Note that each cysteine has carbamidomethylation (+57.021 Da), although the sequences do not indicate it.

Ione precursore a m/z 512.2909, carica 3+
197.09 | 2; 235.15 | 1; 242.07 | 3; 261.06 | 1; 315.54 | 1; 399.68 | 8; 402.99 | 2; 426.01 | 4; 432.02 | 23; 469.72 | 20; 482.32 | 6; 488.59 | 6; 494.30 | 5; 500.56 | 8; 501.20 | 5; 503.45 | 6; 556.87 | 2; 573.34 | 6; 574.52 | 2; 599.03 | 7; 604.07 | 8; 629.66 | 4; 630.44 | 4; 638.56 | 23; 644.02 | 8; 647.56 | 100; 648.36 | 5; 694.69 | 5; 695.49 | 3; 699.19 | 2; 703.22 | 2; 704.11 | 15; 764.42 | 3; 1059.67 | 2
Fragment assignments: 647.56 = y12²⁺ | 432.02 = y12³⁺ | 638.56 = y12-H2O²⁺ | 469.72 = y13³⁺ | 704.11 = y13²⁺ | 399.68 = y11³⁺ | 599.03 = y11²⁺ | 242.07 = b3 | 1059.67 = y10
Leading candidate: GALPHGVASDKIIEK
Assignment confidence: 0.99
Not ruled out: none found
Molecular formula: C68H115N19O21 | Share of listed intensity explained: 67% | Cleavages seen: 4 of 14 | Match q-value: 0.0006 | Species: Staphylococcus aureus | Residues the ladder does not order: G1-A2, G6-K15

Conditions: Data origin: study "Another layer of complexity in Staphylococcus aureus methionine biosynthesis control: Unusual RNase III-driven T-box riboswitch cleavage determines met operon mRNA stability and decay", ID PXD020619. This sample is of Staphylococcus aureus subsp. aureus str. Newman origin. Conditions of this sample: strain: Newman; material: cells; medium: chemically defined medium without methionine; treatment: methionine addition after methionine deprivation; dose: 10 mM methionine. Proteins were digested with trypsin. Fragment masses are of low resolution, good to about 0.5 m/z.